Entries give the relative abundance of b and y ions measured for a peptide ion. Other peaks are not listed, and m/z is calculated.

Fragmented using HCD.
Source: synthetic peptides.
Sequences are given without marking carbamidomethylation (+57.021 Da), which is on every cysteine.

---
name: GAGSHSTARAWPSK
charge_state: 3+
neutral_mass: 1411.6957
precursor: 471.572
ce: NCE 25
masses: [129.066, 147.113, 186.087, 234.145, 273.119, 331.198, 372.711, 410.178, 413.202, 448.720, 458.754, 497.210, 502.270, 517.277, 541.760, 570.799, 588.314, 590.286, 614.315, 633.802, 642.826, 678.344, 896.433, 916.500, 1003.532, 1082.513]
heights: [18, 14, 4, 3, 4, 10, 1, 5, 2, 3, 4, 1, 24, 1, 18, 38, 2, 5, 14, 42, 100, 2, 1, 1, 2, 2]
ion: ["b2", "y1", "b3", "y2", "b4", "y3", "y6 2+", "b5", "b9 2+", "b10 2+", "y8 2+", "b6", "y9 2+", "y4", "b11 2+", "y10 2+", "y5", "b12 2+", "y11 2+", "b13 2+", "y12 2+", "y13 2+", "b10", "y8", "y9", "b11"]

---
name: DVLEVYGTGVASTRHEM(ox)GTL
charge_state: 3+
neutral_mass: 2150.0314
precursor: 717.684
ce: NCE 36
masses: [132.102, 215.103, 233.150, 328.187, 430.208, 437.206, 457.229, 556.298, 559.767, 609.301, 637.812, 688.335, 716.846, 798.378, 847.912, 912.433, 960.457, 968.975, 1047.489, 1118.526, 1274.616]
heights: [25, 100, 3, 42, 3, 6, 28, 7, 4, 5, 12, 12, 25, 33, 13, 13, 8, 5, 11, 20, 5]
ion: ["y1", "b2", "y2", "b3", "y7 2+", "y4", "b4", "b5", "y10 2+", "y11 2+", "y12 2+", "y13 2+", "y14 2+", "y15 2+", "y16 2+", "y17 2+", "y8", "y18 2+", "y9", "y10", "y12"]

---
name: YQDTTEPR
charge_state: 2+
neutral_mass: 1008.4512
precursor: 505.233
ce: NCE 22
masses: [272.172, 292.129, 401.214, 407.156, 423.701, 502.262, 508.204, 603.310, 718.337, 738.294, 846.395]
heights: [13, 58, 4, 10, 9, 10, 3, 15, 100, 3, 3]
ion: ["y2", "b2", "y3", "b3", "y7 2+", "y4", "b4", "y5", "y6", "b6", "y7"]

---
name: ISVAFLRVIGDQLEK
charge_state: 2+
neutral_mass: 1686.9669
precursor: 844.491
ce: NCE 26
masses: [147.113, 201.123, 276.155, 300.192, 371.229, 389.239, 517.298, 518.297, 632.325, 650.375, 689.346, 694.898, 706.917, 744.433, 771.438, 787.482, 787.949, 802.430, 886.551, 901.499, 999.635, 1056.656, 1057.600, 1170.684, 1171.683, 1299.742, 1317.753, 1388.790, 1412.826, 1541.869]
heights: [39, 6, 36, 7, 6, 19, 95, 17, 10, 24, 50, 12, 11, 16, 11, 10, 16, 13, 13, 8, 59, 11, 11, 9, 100, 25, 6, 4, 34, 40]
ion: ["y1", "b2", "y2", "b3", "b4", "y3", "y4", "b5", "y5", "b12 2+", "y6", "y12 2+", "b13 2+", "y13 2+", "b14 2+", "b7", "y14 2+", "y7", "b8", "y8", "b9", "b10", "y9", "y10", "b11", "b12", "y11", "y12", "b13", "b14"]

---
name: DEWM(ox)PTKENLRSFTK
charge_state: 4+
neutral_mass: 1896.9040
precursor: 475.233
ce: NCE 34
masses: [147.113, 245.077, 248.160, 251.154, 433.248, 440.914, 482.261, 489.926, 497.769, 551.952, 561.817, 612.341, 638.362, 660.867, 734.385, 865.489, 994.532]
heights: [100, 50, 9, 4, 6, 38, 6, 19, 8, 12, 18, 17, 5, 74, 6, 5, 5]
ion: ["y1", "b2", "y2", "y6 3+", "y7 2+", "y11 3+", "y4", "y12 3+", "y8 2+", "y13 3+", "y9 2+", "y10 2+", "y5", "y11 2+", "y12 2+", "y7", "y8"]

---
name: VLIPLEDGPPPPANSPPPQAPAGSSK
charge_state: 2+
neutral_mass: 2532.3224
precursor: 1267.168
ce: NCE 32
masses: [147.113, 213.160, 234.145, 321.177, 326.244, 378.198, 423.297, 449.235, 536.381, 546.288, 617.325, 665.423, 703.357, 745.384, 751.884, 780.450, 800.410, 837.472, 842.437, 848.936, 877.447, 934.524, 934.961, 939.489, 999.482, 1031.577, 1036.542, 1104.550, 1123.574, 1161.092, 1237.617, 1296.720, 1308.654, 1405.707, 1410.763, 1497.795, 1502.760, 1599.812, 1696.865, 1753.887, 1868.914, 1997.956]
heights: [2, 24, 5, 5, 4, 13, 5, 4, 1, 100, 29, 3, 1, 2, 14, 1, 17, 5, 22, 52, 11, 5, 1, 38, 1, 3, 100, 19, 19, 1, 6, 1, 2, 9, 1, 3, 17, 21, 11, 7, 3, 1]
ion: ["y1", "b2", "y2", "y3", "b3", "y4", "b4", "y5", "b5", "y6", "y7", "b6", "y15 2+", "y8", "y16 2+", "b7", "y17 2+", "b8", "y9", "y18 2+", "y19 2+", "b9", "y20 2+", "y10", "y21 2+", "b10", "y11", "y23 2+", "y12", "y24 2+", "y13", "b13", "y14", "y15", "b14", "b15", "y16", "y17", "y18", "y19", "y20", "y21"]

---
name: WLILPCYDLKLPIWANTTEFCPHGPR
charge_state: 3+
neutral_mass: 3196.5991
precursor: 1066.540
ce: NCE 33
masses: [175.119, 272.172, 300.171, 329.193, 413.255, 526.339, 563.305, 723.336, 870.404, 891.923, 999.447, 1049.563, 1100.494, 1201.542, 1315.585, 1386.622, 1572.701, 1782.838, 1895.922]
heights: [5, 62, 100, 7, 31, 3, 15, 6, 9, 2, 6, 2, 9, 6, 9, 7, 4, 10, 2]
ion: ["y1", "y2", "b2", "y3", "b3", "b4", "y5", "y6", "y7", "y15 2+", "y8", "b17 2+", "y9", "y10", "y11", "y12", "y13", "y15", "y16"]

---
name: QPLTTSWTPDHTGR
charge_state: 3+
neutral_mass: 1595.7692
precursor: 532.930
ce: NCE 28
masses: [175.119, 226.119, 235.627, 333.188, 341.667, 392.191, 470.247, 485.230, 528.747, 579.270, 585.274, 629.794, 682.327, 683.325, 686.336, 783.374]
heights: [3, 9, 8, 5, 53, 23, 14, 12, 25, 35, 9, 21, 100, 32, 33, 25]
ion: ["y1", "b2", "y4 2+", "y3", "y6 2+", "y7 2+", "y4", "y8 2+", "y9 2+", "y10 2+", "y5", "y11 2+", "y6", "b12 2+", "y12 2+", "y7"]

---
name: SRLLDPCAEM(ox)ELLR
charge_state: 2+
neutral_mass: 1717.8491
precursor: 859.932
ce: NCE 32
masses: [175.119, 244.140, 288.203, 401.287, 470.309, 530.330, 567.768, 585.336, 595.271, 659.792, 677.365, 716.334, 816.416, 842.419, 913.456, 1042.499, 1134.528, 1249.555, 1318.577, 1475.723]
heights: [7, 3, 1, 4, 2, 1, 1, 100, 1, 1, 1, 1, 1, 2, 1, 3, 33, 2, 1, 1]
ion: ["y1", "b2", "y2", "y3", "b4", "y4", "y9 2+", "b5", "b10 2+", "b11 2+", "y5", "b12 2+", "y13 2+", "b7", "b8", "b9", "y9", "y10", "b11", "y12"]

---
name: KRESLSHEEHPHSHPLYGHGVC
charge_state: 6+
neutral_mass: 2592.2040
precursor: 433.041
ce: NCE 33
masses: [179.048, 307.685, 366.184, 411.871, 419.730, 444.221, 472.197, 484.251, 489.908, 501.278, 518.918, 520.243, 548.773, 564.605, 596.956, 617.302, 634.650, 665.829, 692.282, 708.012, 734.358, 846.404]
heights: [100, 2, 1, 12, 7, 4, 2, 12, 2, 2, 2, 2, 12, 11, 4, 22, 5, 2, 6, 2, 4, 4]
ion: ["y1", "b5 2+", "b9 3+", "b10 3+", "b7 2+", "b11 3+", "y4", "b8 2+", "b12 3+", "b4", "b13 3+", "y9 2+", "b9 2+", "b14 3+", "b15 3+", "b10 2+", "b16 3+", "b11 2+", "y6", "b18 3+", "b12 2+", "b14 2+"]

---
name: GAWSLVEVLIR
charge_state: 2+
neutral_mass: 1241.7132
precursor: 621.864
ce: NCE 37
masses: [129.066, 175.119, 288.203, 315.145, 401.287, 402.177, 500.355, 515.261, 629.398, 728.466, 841.551, 928.583, 1114.662]
heights: [8, 49, 16, 10, 15, 8, 34, 3, 54, 100, 48, 82, 6]
ion: ["b2", "y1", "y2", "b3", "y3", "b4", "y4", "b5", "y5", "y6", "y7", "y8", "y9"]

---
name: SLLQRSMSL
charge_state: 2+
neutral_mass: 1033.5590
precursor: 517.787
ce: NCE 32
masses: [132.102, 201.123, 219.134, 314.207, 408.723, 417.729, 593.308, 598.367, 685.399, 721.366, 816.440, 834.450, 903.472]
heights: [16, 34, 25, 2, 2, 5, 17, 6, 7, 53, 22, 100, 10]
ion: ["y1", "b2", "y2", "b3", "b7 2+", "y7 2+", "y5", "b5", "b6", "y6", "b7", "y7", "b8"]

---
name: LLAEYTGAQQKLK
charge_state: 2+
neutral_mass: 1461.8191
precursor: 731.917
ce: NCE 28
masses: [147.113, 227.175, 260.197, 298.213, 388.292, 427.255, 437.261, 516.350, 518.793, 583.314, 590.318, 602.322, 618.833, 644.409, 658.864, 675.375, 691.366, 715.446, 748.388, 772.468, 819.425, 873.515, 947.483, 1036.579, 1075.542, 1165.621, 1203.637, 1236.658, 1316.721, 1349.742]
heights: [12, 66, 12, 30, 8, 23, 2, 7, 15, 24, 7, 2, 100, 11, 2, 37, 5, 11, 2, 53, 3, 70, 3, 62, 3, 32, 3, 65, 9, 2]
ion: ["y1", "b2", "y2", "b3", "y3", "b4", "y8 2+", "y4", "y9 2+", "y10 2+", "b5", "b11 2+", "y11 2+", "y5", "b12 2+", "y12 2+", "b6", "y6", "b7", "y7", "b8", "y8", "b9", "y9", "b10", "y10", "b11", "y11", "b12", "y12"]

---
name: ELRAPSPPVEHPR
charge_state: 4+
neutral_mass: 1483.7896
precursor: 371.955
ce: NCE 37
masses: [136.589, 175.119, 205.119, 245.470, 269.640, 272.172, 284.166, 319.174, 367.701, 399.235, 405.216, 409.231, 416.227, 470.272, 538.273, 637.342, 654.357, 734.394, 831.447]
heights: [2, 42, 4, 1, 3, 77, 2, 5, 53, 25, 2, 67, 20, 19, 97, 96, 11, 100, 1]
ion: ["y2 2+", "y1", "y3 2+", "y6 3+", "y4 2+", "y2", "b5 2+", "y5 2+", "y6 2+", "b3", "b11 3+", "y3", "y7 2+", "b4", "y4", "y5", "b6", "y6", "y7"]